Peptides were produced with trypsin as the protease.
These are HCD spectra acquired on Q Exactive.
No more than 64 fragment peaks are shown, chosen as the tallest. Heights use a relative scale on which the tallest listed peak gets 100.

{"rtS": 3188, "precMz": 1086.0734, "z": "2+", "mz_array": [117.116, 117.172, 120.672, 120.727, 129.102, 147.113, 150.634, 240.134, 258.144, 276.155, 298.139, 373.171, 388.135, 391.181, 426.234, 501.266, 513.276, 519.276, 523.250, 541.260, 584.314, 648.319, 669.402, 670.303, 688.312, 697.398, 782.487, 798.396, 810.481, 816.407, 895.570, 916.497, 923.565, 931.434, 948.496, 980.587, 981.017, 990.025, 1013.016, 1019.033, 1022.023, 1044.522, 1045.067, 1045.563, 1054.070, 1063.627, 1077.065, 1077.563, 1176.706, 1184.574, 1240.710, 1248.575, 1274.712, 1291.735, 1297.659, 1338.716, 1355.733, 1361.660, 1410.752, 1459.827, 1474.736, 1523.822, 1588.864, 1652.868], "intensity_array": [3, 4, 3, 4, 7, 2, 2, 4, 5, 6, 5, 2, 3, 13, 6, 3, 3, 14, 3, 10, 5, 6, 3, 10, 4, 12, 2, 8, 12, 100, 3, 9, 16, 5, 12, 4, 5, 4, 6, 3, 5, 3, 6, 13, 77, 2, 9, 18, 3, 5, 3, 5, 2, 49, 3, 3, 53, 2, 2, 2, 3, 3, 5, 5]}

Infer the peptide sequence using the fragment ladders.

Precursor m/z = 1086.0734, charge = 2+, neutral mass = 2170.132 Da.

y series, C-terminal end first, starting from the mass of water plus a proton (19.018):
y1 147.113: +128.095 = K
y2 276.155: +129.042 = E
y3 391.181: +115.026 = D
y4 519.276: +128.095 = K
y5 648.319: +129.043 = E
y7 816.407: +168.088 = perhaps A + P (order unknown)
y8 931.434: +115.027 = D
y9 1044.522: +113.088 = L/I
y11 1248.575: +204.053 = perhaps G + M(+15.99) (order unknown)
y12 1361.660: +113.085 = L/I
y13 1474.736: +113.076 = L/I
Subtract the last y ion from the whole peptide (MH+): 696.40 = an unread stretch

We read the b series from the N-terminus, starting from a proton (1.007):
b? 513.276: +512.269 = an unread stretch
b? 584.314: +71.038 = A
b? 697.398: +113.084 = L/I
b? 810.481: +113.083 = L/I
b? 923.565: +113.084 = L/I
b? 980.587: +57.022 = G
b? 1240.710: +260.123 = perhaps L/I + M(+15.99), or P + Y (order unknown)
b? 1355.733: +115.023 = D
b? 1523.822: +168.089 = perhaps A + P (order unknown)
b? 1652.868: +129.046 = E

The complement of y 1044.522 lies 147.04 from b 980.587: M(+15.99)

That gives [gap 512.269]ALLLGM(+15.99)LD[gap 168.089]EKDEK; these steps do not settle the rest. Any L could be I.

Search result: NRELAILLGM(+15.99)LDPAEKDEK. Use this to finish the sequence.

NREL weighs 512.271, for the gap of 512.269.
PA weighs 168.090, for the gap of 168.089.
Whole peptide: calculated 2170.130 Da, measured 2170.132.

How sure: 0.99
What each peak is:
| m/z | ion |
|---|---|
| 147.113 | y1 |
| 276.155 | y2 |
| 391.181 | y3 |
| 519.276 | y4 |
| 648.319 | y5 |
| 816.407 | y7 |
| 931.434 | y8 |
| 1044.522 | y9 |
| 1248.575 | y11 |
| 1361.660 | y12 |
| 1474.736 | y13 |
| 513.276 | b4 |
| 584.314 | b5 |
| 697.398 | b6 |
| 810.481 | b7 |
| 923.565 | b8 |
| 980.587 | b9 |
| 1240.710 | b11 |
| 1355.733 | b12 |
| 1523.822 | b14 |
| 1652.868 | b15 |
| 948.496 | b17²⁺ |
| 1013.016 | b18²⁺ |
| 129.102 | y1-H2O |
| 258.144 | y2-H2O |
| 373.171 | y3-H2O |
| 501.266 | y4-H2O |
| 798.396 | y7-H2O |
| 1184.574 | y11-CH4SO |
| 1297.659 | y12-CH4SO |
| 1410.752 | y13-CH4SO |
| 1063.627 | b10-CH4SO |
| 1176.706 | b11-CH4SO |
| 1291.735 | b12-CH4SO |
| 1338.716 | b12-NH3 |
| 1459.827 | b14-CH4SO |
| 1588.864 | b15-CH4SO |
| 669.402 | a6 |
| 782.487 | a7 |
| 895.570 | a8 |
| 1054.070 | prec-CH4SO²⁺ |
| 1077.065 | prec-H2O²⁺ |
| 1077.563 | prec-NH3²⁺ |
| 298.139 | internal PAE |
| 426.234 | internal PAEK |
| 541.260 | internal PAEKD |
| 670.303 | internal PAEKDE |